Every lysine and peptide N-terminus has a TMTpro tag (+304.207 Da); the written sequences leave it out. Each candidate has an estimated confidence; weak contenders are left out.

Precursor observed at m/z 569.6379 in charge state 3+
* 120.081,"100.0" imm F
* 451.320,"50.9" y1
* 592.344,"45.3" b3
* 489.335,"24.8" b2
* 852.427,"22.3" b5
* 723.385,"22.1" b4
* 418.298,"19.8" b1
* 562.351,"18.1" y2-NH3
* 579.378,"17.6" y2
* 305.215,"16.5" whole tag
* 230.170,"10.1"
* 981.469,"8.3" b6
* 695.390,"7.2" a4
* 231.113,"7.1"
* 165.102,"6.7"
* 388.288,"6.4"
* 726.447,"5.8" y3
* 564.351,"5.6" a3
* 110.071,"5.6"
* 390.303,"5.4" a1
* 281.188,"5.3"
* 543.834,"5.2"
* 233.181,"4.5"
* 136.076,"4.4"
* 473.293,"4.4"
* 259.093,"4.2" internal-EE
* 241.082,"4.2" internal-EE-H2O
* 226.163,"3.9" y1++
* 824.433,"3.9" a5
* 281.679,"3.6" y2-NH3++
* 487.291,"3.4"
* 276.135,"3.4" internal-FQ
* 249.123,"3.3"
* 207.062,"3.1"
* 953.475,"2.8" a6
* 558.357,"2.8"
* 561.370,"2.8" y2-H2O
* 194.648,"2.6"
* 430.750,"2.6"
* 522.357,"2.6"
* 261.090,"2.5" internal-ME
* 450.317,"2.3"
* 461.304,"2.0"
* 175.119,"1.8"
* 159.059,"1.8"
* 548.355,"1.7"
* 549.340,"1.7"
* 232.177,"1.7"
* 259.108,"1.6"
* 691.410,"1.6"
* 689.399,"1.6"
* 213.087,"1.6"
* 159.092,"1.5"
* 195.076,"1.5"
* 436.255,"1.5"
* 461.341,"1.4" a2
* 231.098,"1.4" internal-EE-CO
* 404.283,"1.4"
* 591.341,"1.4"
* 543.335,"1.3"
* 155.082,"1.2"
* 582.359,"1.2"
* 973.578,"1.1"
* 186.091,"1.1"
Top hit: LACMEEFQK [very high, 99%]
Intensity explained: 78% | Cleavages seen: 8 of 8 | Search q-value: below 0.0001 | Source protein: Cytoskeleton-associated protein 5 (CKAP5, Q14008) | Protein positions: 617-625 | Protein's organism: Homo sapiens | Measured neutral mass: 1705.892 Da

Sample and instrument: The analysed material came from Homo sapiens. Proteolysis was carried out with trypsin. Recorded with HCD fragmentation (instrument: Orbitrap Exploris 480).